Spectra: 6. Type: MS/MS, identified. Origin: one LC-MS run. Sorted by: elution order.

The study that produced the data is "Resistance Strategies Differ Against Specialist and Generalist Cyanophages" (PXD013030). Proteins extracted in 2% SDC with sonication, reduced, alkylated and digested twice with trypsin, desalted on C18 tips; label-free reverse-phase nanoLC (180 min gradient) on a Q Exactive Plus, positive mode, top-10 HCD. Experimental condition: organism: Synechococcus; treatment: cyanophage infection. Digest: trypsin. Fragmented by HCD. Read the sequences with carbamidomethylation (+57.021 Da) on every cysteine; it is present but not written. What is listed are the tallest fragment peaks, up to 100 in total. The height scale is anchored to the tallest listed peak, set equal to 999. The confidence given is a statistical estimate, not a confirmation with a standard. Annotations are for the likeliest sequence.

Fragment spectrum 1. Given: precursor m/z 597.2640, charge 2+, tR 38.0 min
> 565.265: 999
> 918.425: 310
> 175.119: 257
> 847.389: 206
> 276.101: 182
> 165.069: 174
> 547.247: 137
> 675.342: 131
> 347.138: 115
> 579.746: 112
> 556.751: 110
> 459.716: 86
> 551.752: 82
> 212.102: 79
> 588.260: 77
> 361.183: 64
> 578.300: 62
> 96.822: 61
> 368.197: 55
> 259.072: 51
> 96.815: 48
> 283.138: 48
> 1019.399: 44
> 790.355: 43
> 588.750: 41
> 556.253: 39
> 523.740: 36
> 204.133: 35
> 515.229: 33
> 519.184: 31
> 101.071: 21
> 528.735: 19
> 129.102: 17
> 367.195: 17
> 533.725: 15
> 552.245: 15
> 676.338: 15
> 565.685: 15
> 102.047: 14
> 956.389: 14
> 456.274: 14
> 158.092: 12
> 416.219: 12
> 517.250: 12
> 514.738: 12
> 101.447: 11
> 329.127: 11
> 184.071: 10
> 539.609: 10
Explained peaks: y1 175.12; y3 361.18; y5 547.25; y6 675.34; y8 847.39; y9 918.43; y9^2 459.72; y10^2 523.74; b2 276.10; b3 347.14; b5 519.18; b10 1019.40; y1-NH3 158.09; y10-H2O^2 514.74; y10-NH3^2 515.23; b2-CH4SO 212.10; b2-NH3 259.07; b3-CH4SO 283.14; b3-H2O 329.13; p-CH4SO^2 565.27; p-H2O^2 588.26; p-NH3^2 588.75; imm Q 101.07
First choice: M[Oxidation]QAGDKGEADR, confident
Monoisotopic mass: 1192.5143 Da
Precursor error: -0.7 ppm
Matched intensity: 74%
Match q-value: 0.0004

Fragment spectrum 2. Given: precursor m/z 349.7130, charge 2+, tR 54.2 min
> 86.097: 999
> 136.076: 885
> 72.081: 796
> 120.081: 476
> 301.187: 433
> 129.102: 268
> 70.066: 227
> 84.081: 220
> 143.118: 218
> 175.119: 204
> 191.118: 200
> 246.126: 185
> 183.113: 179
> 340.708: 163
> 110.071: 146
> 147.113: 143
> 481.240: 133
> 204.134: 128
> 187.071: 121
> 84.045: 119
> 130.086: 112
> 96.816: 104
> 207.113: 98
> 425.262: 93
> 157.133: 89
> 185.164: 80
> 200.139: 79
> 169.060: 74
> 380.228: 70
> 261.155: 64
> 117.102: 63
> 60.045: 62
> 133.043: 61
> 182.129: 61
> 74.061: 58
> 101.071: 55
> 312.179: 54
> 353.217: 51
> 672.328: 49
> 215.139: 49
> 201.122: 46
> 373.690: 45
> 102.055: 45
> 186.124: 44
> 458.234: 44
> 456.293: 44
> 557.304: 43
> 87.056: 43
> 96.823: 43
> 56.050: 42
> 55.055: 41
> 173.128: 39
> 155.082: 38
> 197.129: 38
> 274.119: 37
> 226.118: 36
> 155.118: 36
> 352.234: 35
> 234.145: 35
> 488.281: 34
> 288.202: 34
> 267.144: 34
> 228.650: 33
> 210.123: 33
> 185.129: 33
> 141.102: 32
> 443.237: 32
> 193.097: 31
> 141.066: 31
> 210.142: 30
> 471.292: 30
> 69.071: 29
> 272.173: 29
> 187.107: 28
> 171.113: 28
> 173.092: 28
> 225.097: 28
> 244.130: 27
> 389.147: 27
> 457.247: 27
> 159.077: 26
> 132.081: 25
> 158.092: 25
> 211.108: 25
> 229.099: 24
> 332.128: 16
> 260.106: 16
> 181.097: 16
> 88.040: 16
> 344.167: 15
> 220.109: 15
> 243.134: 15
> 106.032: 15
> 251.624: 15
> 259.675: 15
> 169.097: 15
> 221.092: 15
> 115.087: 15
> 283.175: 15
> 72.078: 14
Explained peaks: y1 147.11; y2 204.13; y3 301.19; y5 471.29; y1-H2O 129.10; y1-NH3 130.09; y2-H2O 186.12; y2-NH3 187.11; y3-H2O 283.18; b2-H2O 210.12; b2-NH3 211.11; b3-H2O 267.14; b4-H2O 380.23; a1 101.07; a2 200.14; p-H2O^2 340.71; imm P 70.07; imm V 72.08; imm Q-NH3 84.05; imm K-NH3 84.08; imm L/I 86.10
First choice: QVGIPGK, confident
Monoisotopic mass: 697.4123 Da
Precursor error: -1.2 ppm
Matched intensity: 43%
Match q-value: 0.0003

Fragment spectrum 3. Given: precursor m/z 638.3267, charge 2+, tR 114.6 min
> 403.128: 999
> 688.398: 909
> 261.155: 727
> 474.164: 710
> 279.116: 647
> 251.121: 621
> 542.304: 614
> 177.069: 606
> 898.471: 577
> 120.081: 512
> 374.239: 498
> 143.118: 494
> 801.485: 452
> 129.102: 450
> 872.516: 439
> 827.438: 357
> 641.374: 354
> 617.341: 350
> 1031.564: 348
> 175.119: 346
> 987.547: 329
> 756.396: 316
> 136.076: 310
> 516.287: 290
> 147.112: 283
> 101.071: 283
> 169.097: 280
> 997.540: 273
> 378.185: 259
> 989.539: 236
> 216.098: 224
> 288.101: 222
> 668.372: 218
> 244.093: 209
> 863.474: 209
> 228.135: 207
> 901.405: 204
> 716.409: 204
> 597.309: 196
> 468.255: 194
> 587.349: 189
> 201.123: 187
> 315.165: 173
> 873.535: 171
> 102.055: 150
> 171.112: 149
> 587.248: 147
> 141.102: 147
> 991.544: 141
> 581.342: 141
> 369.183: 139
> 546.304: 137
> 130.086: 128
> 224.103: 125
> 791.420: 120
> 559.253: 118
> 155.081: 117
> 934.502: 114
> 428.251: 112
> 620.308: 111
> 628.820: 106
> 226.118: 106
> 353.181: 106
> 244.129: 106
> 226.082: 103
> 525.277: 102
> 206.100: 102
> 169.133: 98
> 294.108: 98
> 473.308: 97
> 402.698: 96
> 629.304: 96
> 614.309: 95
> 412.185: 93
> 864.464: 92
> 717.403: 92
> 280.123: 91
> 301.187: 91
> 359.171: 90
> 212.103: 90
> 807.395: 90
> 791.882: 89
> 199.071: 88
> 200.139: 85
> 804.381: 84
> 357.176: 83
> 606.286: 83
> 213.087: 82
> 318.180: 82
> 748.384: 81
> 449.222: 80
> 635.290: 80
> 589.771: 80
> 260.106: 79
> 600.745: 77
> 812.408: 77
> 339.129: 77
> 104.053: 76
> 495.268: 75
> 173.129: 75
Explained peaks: y1 175.12; y5 542.30; y6 641.37; y7 756.40; y8 827.44; y9 898.47; y10 997.54; b2 279.12; b3 378.19; b4 449.22; b6 635.29; y5-NH3 525.28; a2 251.12; internal FVA 318.18; internal VAAD 357.18; imm Q 101.07; imm M 104.05; imm F 120.08
First choice: MFVAADVPAQAR, confident
Monoisotopic mass: 1274.6441 Da
Precursor error: -4.1 ppm
Matched intensity: 25%
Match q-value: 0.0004

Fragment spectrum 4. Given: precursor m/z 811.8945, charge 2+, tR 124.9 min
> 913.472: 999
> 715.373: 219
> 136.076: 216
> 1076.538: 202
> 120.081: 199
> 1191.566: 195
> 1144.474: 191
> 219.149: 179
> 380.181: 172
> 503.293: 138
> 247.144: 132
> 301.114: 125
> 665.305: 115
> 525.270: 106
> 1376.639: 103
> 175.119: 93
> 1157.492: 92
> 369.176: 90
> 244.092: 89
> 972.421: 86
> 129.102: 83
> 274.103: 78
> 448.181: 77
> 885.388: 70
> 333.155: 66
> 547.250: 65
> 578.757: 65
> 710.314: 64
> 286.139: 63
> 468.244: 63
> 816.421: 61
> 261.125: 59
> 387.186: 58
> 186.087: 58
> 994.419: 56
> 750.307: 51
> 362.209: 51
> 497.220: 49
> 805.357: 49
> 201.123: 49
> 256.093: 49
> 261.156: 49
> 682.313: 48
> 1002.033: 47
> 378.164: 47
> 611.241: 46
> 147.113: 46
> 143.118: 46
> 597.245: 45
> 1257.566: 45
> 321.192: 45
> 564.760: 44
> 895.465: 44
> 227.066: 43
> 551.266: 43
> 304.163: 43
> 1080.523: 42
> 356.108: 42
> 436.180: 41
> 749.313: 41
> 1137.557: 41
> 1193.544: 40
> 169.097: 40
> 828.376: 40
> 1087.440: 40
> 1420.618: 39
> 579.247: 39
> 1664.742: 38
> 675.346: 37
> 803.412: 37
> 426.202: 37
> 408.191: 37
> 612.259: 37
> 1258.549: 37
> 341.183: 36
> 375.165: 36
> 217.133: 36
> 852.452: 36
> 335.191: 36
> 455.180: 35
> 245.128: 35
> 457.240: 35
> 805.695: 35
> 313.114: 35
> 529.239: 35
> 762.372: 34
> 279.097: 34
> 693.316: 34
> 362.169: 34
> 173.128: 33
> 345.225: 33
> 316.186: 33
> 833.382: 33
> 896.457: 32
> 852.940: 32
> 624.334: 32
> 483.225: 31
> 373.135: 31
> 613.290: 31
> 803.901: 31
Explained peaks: y1 175.12; y3 345.23; y5 503.29; y7 715.37; y8 816.42; y9 913.47; y9^2 457.24; y10 1076.54; y11 1191.57; y13 1376.64; b2 247.14; b3 304.16; b5 547.25; b6 710.31; y9-H2O 895.47; b5-H2O 529.24; a2 219.15; internal GQ 186.09; internal QD 244.09; internal DGT-H2O 256.09; internal YP 261.13; internal DGT 274.10; internal DY 279.10; internal GQD 301.11; internal FGQ 333.16; internal YPT 362.17; internal FGQD 448.18; imm F 120.08; imm Y 136.08
First choice: VFGQDYPTPDGTGIR, confident
Monoisotopic mass: 1621.7736 Da
Precursor error: +0.5 ppm
Matched intensity: 51%
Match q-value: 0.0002

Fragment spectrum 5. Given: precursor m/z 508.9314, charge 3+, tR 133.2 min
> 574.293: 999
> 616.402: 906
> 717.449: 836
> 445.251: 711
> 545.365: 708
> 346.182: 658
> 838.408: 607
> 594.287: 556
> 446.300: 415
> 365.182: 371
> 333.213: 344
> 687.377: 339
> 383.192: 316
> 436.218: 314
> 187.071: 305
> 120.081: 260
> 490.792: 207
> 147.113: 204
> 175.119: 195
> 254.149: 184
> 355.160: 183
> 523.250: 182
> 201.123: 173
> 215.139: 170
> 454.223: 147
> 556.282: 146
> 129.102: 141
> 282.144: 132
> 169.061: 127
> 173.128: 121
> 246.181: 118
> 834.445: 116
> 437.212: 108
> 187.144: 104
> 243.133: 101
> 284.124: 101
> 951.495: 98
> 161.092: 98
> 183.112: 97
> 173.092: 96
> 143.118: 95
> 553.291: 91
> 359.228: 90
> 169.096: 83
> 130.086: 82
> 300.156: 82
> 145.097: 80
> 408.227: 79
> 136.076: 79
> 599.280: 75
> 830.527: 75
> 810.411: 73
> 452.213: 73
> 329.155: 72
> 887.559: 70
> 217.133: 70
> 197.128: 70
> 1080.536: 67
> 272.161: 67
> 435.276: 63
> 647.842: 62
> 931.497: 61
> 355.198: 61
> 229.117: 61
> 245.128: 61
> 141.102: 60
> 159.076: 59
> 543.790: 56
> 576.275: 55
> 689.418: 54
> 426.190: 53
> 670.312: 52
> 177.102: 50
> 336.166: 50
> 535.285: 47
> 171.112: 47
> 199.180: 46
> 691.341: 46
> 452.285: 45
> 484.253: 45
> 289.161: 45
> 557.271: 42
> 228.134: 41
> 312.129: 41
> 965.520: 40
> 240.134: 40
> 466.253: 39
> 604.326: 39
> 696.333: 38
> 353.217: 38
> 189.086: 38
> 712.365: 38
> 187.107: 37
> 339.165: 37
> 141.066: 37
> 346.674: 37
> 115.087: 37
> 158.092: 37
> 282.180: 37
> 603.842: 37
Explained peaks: y1 175.12; y2 289.16; y3 346.18; y4 445.25; y5 574.29; y6 687.38; y7 834.45; y8 931.50; y8^2 466.25; b2 169.10; b3 240.13; b6 523.25; b7 594.29; b8 691.34; b9 838.41; b10 951.50; b11 1080.54; y1-NH3 158.09; y3-NH3 329.16; y5-H2O 556.28; y5-NH3 557.27; b7-H2O 576.28; a2 141.10; a9 810.41; internal PGE 284.12; internal APGE 355.16; internal PAPGE 452.21; internal PGEAPF 599.28; imm F 120.08
First choice: APAPGEAPFIEVGNR, confident
Monoisotopic mass: 1523.7732 Da
Precursor error: -0.6 ppm
Matched intensity: 39%
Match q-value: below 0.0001
Apparently also in the isolation window: EGLTAVLSVK (2+, m/z 508.80): y1 147.11; b2 187.07; y2 246.18; b3 300.16; y3 333.21; y5 545.37; y6 616.40; y7 717.45; y9 887.56

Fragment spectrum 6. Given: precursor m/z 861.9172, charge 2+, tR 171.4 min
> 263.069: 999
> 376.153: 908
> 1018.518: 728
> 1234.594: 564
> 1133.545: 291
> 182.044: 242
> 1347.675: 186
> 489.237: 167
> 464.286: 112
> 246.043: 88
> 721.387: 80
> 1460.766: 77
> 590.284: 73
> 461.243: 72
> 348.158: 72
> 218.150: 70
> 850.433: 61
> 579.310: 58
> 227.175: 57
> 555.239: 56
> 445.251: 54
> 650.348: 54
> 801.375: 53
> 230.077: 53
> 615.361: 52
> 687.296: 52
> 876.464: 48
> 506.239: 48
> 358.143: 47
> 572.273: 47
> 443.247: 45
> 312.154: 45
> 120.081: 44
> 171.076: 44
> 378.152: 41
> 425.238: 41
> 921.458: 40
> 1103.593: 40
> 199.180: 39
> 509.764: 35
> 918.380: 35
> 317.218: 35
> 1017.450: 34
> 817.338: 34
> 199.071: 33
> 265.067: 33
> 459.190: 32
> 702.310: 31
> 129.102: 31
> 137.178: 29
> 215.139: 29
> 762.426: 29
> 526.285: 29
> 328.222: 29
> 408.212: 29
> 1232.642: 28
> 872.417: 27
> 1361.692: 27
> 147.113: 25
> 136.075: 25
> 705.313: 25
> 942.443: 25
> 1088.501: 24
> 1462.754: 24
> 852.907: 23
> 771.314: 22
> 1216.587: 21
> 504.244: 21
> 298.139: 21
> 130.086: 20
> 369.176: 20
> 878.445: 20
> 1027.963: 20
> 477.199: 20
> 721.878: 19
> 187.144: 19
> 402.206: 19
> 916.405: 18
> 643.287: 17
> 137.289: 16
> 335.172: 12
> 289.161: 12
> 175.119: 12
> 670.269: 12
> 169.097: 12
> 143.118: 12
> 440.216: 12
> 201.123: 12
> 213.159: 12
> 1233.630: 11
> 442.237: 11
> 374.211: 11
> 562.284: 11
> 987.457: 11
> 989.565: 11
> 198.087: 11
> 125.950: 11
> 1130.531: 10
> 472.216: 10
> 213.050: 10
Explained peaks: y1 147.11; y2 218.15; y3 317.22; y4 464.29; y5 579.31; y6 650.35; y7 721.39; y8 850.43; y9 921.46; y10 1018.52; y10^2 509.76; y11 1133.55; y12 1234.59; y13 1347.68; y14 1460.77; b2 263.07; b3 376.15; b4 489.24; b5 590.28; b6 705.31; y1-H2O 129.10; y1-NH3 130.09; y2-NH3 201.12; y5-NH3 562.28; y12-H2O 1216.59; y14-H2O^2 721.88; b2-CH4SO 199.07; b3-CH4SO 312.15; b3-H2O 358.14; b4-CH4SO 425.24; b5-CH4SO 526.29; b5-H2O 572.27; b6-H2O 687.30; a3 348.16; a4 461.24; p-H2O^2 852.91; internal PA 169.10; internal LT-CO 187.14; internal LL-CO 199.18; internal LT 215.14; internal LL 227.18; internal PAE 298.14; internal LLT 328.22; internal PAEA 369.18; internal M[Oxidation]LL 374.21; internal PAEAA 440.22; internal LLTD 443.25; internal PAEAAD 555.24; imm F 120.08
First choice: DM[Oxidation]LLTDPAEAADFVAK, confident
Monoisotopic mass: 1721.8182 Da
Precursor error: +1.0 ppm
Matched intensity: 78%
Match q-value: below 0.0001
Apparently also in the isolation window: ASGFEENLNFGIGVNR (2+, m/z 862.42): y1 175.12; y2 289.16; y4 445.25; y7 762.43; y8 876.46; y10 1103.59; y11 1232.64